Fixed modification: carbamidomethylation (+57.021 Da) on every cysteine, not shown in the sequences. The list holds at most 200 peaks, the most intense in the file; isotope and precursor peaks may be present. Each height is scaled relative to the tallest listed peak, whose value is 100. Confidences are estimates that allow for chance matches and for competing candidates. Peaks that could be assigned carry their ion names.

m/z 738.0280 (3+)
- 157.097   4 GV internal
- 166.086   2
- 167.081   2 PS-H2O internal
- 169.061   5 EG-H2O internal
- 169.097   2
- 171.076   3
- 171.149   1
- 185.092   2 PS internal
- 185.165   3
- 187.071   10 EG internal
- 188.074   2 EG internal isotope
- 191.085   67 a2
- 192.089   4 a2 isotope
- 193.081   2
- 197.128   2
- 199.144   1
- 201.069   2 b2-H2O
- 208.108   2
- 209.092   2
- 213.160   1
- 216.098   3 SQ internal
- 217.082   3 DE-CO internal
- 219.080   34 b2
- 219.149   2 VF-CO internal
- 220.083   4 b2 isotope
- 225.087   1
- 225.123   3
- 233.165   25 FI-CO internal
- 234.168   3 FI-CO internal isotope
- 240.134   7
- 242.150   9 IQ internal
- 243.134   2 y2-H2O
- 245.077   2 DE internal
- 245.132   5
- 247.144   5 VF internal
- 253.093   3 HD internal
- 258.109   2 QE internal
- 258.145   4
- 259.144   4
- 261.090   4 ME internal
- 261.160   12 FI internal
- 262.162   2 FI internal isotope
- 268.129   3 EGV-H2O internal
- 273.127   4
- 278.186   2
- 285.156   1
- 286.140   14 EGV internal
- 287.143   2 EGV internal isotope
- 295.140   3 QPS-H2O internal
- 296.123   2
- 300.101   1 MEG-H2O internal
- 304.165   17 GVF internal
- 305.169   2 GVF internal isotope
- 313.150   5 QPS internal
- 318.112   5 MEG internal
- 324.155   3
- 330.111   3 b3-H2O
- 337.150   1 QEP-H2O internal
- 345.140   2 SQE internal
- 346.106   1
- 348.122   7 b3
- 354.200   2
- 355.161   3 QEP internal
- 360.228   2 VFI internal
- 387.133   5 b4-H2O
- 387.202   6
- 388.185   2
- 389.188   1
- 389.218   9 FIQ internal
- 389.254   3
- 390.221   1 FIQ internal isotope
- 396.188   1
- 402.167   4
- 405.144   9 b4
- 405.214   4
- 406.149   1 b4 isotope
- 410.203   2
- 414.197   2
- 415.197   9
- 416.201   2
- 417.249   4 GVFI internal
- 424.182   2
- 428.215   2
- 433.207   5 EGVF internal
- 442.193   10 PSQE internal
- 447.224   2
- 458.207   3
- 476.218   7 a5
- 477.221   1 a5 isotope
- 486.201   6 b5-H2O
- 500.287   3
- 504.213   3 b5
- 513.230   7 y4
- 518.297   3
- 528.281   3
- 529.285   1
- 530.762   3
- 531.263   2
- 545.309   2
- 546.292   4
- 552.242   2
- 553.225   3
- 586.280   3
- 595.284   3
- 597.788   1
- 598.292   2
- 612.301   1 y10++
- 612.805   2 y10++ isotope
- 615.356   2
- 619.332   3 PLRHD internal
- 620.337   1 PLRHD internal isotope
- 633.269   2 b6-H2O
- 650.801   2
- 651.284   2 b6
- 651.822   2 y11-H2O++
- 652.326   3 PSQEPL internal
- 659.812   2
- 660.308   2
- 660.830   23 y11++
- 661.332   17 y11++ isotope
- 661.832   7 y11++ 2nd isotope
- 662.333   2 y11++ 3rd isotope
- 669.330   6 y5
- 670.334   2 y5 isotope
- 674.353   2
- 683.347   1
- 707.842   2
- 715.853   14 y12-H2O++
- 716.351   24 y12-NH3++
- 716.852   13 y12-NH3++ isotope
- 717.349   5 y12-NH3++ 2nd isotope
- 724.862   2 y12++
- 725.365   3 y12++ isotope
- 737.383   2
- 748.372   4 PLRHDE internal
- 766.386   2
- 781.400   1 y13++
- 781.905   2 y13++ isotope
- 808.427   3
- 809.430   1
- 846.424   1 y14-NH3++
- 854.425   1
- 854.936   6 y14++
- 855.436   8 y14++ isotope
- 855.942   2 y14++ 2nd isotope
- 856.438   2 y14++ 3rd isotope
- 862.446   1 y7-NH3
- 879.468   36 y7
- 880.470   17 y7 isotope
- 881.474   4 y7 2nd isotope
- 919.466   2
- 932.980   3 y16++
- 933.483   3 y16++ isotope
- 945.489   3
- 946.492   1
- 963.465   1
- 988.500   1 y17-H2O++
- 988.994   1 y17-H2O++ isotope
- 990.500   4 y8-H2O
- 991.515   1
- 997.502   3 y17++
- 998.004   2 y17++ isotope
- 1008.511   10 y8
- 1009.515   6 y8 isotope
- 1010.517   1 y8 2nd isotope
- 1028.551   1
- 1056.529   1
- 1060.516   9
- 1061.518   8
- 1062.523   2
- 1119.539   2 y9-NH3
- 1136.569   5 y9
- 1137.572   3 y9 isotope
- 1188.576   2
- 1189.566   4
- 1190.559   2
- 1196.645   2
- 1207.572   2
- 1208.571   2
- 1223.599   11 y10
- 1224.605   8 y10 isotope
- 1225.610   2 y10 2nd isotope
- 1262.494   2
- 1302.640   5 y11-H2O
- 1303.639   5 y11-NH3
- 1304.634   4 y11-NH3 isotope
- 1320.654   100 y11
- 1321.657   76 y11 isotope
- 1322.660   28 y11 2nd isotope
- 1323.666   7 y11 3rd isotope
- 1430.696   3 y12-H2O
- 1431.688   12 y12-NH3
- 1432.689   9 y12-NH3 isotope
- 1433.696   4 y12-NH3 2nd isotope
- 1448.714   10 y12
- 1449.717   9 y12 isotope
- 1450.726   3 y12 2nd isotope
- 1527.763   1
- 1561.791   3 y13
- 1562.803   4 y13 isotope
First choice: SMEGVFIQPSQEPLRHDEL - 99%
Formula: C96H150N26O32S; Calculated monoisotopic mass: 2211.0630 Da; Share of listed intensity explained: 82%; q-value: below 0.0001; Observed mass: 2211.062 Da

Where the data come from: The analysed material came from Dicentrarchus labrax. Sample conditions: material: liver; time: 85 days of feeding. Proteins were proteolysed with trypsin. Instrument: Q Exactive.